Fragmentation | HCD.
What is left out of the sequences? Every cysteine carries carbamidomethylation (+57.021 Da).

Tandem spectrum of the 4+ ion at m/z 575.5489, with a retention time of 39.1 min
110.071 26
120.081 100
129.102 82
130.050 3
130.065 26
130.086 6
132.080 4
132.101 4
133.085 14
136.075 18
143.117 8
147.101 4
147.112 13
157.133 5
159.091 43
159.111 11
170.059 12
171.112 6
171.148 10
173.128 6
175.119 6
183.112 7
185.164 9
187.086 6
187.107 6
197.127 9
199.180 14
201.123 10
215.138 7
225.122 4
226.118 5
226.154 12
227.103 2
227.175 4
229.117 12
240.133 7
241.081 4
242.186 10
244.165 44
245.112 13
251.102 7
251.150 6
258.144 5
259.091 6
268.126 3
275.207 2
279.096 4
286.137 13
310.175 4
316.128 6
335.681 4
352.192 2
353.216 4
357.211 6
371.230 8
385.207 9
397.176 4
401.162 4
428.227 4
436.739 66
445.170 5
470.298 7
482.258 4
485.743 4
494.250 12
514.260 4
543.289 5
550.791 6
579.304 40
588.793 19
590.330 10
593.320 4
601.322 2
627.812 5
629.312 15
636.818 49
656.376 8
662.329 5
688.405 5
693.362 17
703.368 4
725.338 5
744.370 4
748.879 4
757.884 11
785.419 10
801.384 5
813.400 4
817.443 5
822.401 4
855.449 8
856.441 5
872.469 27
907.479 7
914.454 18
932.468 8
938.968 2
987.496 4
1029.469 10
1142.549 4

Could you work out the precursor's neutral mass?
Evaluating 4 × (m/z − 1.00728) gives 2298.166 Da.

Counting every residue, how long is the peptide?
19 residues long.

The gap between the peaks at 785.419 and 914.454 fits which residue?
Peak-to-peak difference 129.035; matches glutamate (E), residue mass 129.043.

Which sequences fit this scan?
1. LKEVWEELDGLDPNRFNPK [99%]

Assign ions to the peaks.
Imm-F 120.081 | y1-H2O 129.102 | y7²⁺ 436.739 | y11²⁺ 636.818 | y2 244.165 | Imm-W 159.091 | y10²⁺ 579.304 | y7 872.469 | b7 914.454 | y12²⁺ 693.362 | internal-PNRFN 629.312 | y1 147.112 | internal-LDG 286.137 | y2-H2O 226.154 | internal-EV 229.117 | y8²⁺ 494.250 | y13²⁺ 757.884 | internal-EV-CO 201.123 | b2 242.186 | b6 785.419 | b3 371.230 | y7-NH3 855.449 | internal-GL-CO 143.117 | b5 656.376 | internal-KE-H2O 240.133 | b4 470.298 | y1-NH3 130.086 | internal-GL 171.112 | y9²⁺ 550.791 | internal-KEV 357.211 | internal-EE 259.091 | internal-WE 316.128 | internal-KE 258.144 | internal-WEE 445.170 | internal-KEVW 543.289 | y11-H2O²⁺ 627.812 | y7-NH3²⁺ 428.227 | b3-H2O 353.216 | y8 987.496 | y14-H2O²⁺ 813.400 | y14²⁺ 822.401 | internal-EE-H2O 241.081 | y8-NH3²⁺ 485.743 | y13-H2O²⁺ 748.879

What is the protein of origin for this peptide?
Nucleobindin-1 (NUCB1, Q02818), residues 228 to 246.